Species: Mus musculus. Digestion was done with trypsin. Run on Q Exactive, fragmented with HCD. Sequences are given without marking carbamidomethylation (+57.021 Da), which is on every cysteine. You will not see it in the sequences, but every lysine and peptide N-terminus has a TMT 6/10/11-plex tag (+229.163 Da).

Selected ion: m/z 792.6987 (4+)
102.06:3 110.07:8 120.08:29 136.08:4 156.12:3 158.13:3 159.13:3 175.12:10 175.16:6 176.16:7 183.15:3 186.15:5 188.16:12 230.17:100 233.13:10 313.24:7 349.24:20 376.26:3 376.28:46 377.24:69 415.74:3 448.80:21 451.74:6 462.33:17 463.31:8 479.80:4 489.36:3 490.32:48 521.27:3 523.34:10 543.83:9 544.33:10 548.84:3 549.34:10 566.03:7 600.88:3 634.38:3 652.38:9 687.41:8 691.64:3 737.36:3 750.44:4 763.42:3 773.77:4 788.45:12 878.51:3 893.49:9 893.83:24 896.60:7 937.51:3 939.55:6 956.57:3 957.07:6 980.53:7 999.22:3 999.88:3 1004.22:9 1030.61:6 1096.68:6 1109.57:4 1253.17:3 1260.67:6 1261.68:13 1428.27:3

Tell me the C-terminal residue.
Lysine, i.e. K.

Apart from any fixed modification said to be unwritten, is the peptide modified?
No, none to report.

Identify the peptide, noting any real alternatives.
FIPYTEEFSEKLEAEYKK (99%)

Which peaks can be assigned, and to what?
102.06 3 imm E
110.07 8 ?
120.08 29 imm F
136.08 4 imm Y
156.12 3 ?
158.13 3 ?
159.13 3 ?
175.12 10 ?
175.16 6 ?
176.16 7 ?
183.15 3 ?
186.15 5 ?
188.16 12 ?
230.17 100 whole tag
233.13 10 ?
313.24 7 ?
349.24 20 a1
376.26 3 ?
376.28 46 y1
377.24 69 b1
415.74 3 ?
448.80 21 y3++
451.74 6 ?
462.33 17 a2
463.31 8 ?
479.80 4 ?
489.36 3 ?
490.32 48 b2
521.27 3 ?
523.34 10 ?
543.83 9 ?
544.33 10 ?
548.84 3 y5++
549.34 10 ?
566.03 7 y8+++
600.88 3 ?
634.38 3 ?
652.38 9 ?
687.41 8 ?
691.64 3 ?
737.36 3 ?
750.44 4 b4
763.42 3 ?
773.77 4 ?
788.45 12 p-NH3++++
878.51 3 ?
893.49 9 y16+++
893.83 24 y16+++ isotope
896.60 7 y3
937.51 3 ?
939.55 6 ?
956.57 3 y10++
957.07 6 y10++ isotope
980.53 7 b6
999.22 3 ?
999.88 3 ?
1004.22 9 ?
1030.61 6 ?
1096.68 6 y5
1109.57 4 b7
1253.17 3 ?
1260.67 6 ?
1261.68 13 ?
1428.27 3 ?